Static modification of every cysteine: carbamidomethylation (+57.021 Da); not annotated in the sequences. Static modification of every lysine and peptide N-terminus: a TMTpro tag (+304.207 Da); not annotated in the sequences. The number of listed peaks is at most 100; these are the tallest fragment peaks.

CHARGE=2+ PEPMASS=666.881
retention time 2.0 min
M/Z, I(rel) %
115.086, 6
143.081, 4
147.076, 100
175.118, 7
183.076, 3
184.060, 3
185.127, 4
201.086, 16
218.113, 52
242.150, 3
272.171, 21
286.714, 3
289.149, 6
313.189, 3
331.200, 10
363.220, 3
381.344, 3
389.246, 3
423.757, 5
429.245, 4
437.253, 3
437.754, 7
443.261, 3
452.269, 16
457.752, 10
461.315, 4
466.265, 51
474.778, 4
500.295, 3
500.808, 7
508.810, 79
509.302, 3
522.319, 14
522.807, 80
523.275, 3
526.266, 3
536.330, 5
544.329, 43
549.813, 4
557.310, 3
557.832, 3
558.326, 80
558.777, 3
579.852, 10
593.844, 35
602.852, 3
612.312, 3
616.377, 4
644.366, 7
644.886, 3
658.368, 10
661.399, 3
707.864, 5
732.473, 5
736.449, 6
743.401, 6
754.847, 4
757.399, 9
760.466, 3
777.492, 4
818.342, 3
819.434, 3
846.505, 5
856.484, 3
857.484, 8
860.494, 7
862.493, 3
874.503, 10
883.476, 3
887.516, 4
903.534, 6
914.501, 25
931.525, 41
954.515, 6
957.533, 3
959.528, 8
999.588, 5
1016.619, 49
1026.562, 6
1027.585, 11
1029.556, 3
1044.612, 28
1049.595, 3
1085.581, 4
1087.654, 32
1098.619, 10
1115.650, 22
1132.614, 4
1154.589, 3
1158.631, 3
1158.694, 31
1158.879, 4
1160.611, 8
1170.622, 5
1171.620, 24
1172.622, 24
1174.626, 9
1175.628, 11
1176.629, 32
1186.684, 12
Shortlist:
  RAEVNGLAAQ, probability 99%
Monoisotopic mass: 1331.7482 Da
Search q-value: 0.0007
From protein: Fructose-bisphosphate aldolase C (ALDOC, P09972)
Measured neutral mass: 1331.747 Da
Termini: one end was not made by the enzyme
Identified fragments: {"147.076": "y1", "522.807": "b7++", "558.326": "b8++", "218.113": "y2", "466.265": "b6++", "1016.619": "a7", "931.525": "b6", "593.844": "b9++", "1087.654": "a8", "1158.694": "a9", "1044.612": "b7", "914.501": "b6-NH3", "1115.650": "b8", "201.086": "y2-NH3", "1186.684": "b9", "1027.585": "b7-NH3", "457.752": "b6-NH3++", "1098.619": "b8-NH3", "658.368": "precursor-NH3++", "874.503": "b5", "857.484": "b5-NH3", "437.754": "b5++", "644.366": "b3-NH3", "903.534": "a6", "289.149": "y3", "115.086": "internal-AA-CO", "846.505": "a5", "429.245": "b5-NH3++", "185.127": "internal-LA", "143.081": "internal-AA", "461.315": "b1", "549.813": "b8-NH3++", "661.399": "b3", "856.484": "b5-H2O", "760.466": "b4", "242.150": "internal-GLA"}

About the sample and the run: Sampled organism(s): Homo sapiens. Digest: trypsin. Spectra were acquired by HCD fragmentation; the instrument was Orbitrap Astral.